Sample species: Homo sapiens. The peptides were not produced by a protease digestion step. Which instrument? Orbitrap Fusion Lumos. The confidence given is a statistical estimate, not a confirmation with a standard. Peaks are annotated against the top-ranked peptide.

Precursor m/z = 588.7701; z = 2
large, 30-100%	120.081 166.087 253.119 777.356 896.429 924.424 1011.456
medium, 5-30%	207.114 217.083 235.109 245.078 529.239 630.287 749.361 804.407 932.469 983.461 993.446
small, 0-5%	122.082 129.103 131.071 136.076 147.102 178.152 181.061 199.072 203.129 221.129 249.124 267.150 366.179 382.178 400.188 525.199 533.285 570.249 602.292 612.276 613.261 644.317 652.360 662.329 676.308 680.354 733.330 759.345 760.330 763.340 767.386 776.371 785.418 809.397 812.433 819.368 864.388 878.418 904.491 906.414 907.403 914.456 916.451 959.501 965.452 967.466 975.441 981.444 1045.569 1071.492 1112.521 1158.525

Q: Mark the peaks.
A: 166.09 (y1 +F) | 253.12 (y2 +S) | 400.19 (y3 +F) | 804.41 (y6 +RTF) | 932.47 (y7 +Q) | 245.08 (b2 +DE) | 529.24 (b4 +QR) | 630.29 (b5 +T) | 777.36 (b6 +F) | 924.42 (b7 +F) | 1011.46 (b8 +S) | 235.11 (y2-H2O) | 382.18 (y3-H2O) | 914.46 (y7-H2O) | 612.28 (b5-H2O) | 613.26 (b5-NH3) | 759.35 (b6-H2O) | 760.33 (b6-NH3) | 906.41 (b7-H2O) | 907.40 (b7-NH3) | 993.45 (b8-H2O) | 217.08 (a2) | 602.29 (a5) | 749.36 (a6) | 896.43 (a7) | 983.46 (a8) | 221.13 (TF-CO internal) | 249.12 (TF internal) | 533.29 (QRTF internal) | 120.08 (imm. F)

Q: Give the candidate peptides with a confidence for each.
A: DEQRTFFSF
Estimated probability: 99%

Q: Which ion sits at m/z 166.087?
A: The annotation at m/z 166.087 is y1, which stands for the last residue (F), charge 1+.

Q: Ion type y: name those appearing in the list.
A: y1, y2, y3, y6 and y7.